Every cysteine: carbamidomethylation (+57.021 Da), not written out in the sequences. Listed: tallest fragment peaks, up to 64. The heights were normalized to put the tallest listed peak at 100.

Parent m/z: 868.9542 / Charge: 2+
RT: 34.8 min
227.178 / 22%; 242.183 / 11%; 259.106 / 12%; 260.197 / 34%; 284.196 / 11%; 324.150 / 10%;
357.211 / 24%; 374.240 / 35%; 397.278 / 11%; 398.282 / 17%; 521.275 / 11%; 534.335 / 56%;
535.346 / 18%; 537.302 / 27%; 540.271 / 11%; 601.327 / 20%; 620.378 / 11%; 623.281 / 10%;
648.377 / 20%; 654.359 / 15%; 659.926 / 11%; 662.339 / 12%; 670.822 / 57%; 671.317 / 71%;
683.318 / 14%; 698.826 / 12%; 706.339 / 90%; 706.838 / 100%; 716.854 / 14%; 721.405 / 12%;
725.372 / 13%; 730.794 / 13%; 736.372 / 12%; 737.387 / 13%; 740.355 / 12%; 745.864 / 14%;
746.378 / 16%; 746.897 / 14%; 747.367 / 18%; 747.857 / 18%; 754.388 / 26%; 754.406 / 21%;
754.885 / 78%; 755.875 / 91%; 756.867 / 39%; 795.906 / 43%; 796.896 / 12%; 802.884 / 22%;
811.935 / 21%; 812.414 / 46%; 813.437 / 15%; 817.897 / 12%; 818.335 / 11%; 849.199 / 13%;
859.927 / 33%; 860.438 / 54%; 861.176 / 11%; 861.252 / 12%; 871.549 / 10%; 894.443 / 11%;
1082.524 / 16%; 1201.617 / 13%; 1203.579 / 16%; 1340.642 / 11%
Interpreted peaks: 227.178 (b2+) | 260.197 (y2+) | 284.196 (int(LVA)) | 357.211 (y3-NH3+) | 374.240 (y3+) | 397.278 (b4+) | 534.335 (b5+) | 537.302 (y4+) | 648.377 (b6+) | 670.822 (y11++) | 706.339 (y12++) | 706.838 (y12++ M+1) | 747.367 (y13-NH3++) | 755.875 (y13++) | 795.906 (b14++) | 812.414 (y14++) | 860.438 (precursor-NH3++) | 1203.579 (y10+) | 1340.642 (y11+)
Top candidate: ILVAHNSGFNFYNLK - very high, 99%
Formula: C82H121N21O21
Calculated mass: 1735.9046 Da
Share of listed intensity explained: 49%
Backbone bonds with an ion: 10 of 14
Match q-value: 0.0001
Neutral mass: 1735.894 Da
Order not fixed by the main ion series: S7-F11

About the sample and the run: The origin of the sample is Flavobacterium sp. F52. Cultures harvested at mid-late growth, lysed by boiling in LDS buffer, single SDS-PAGE gel band excised, reduced/alkylated, trypsin digested; nanoLC-ESI-MS/MS on Orbitrap Fusion, 60 min gradient, 25 cm column; MaxQuant LFQ. Experimental condition: strain: DSM2064 (UW101); material: whole cells; medium: minimal A medium with glucose. Digestion of the proteins employed trypsin. The data come from Orbitrap Fusion.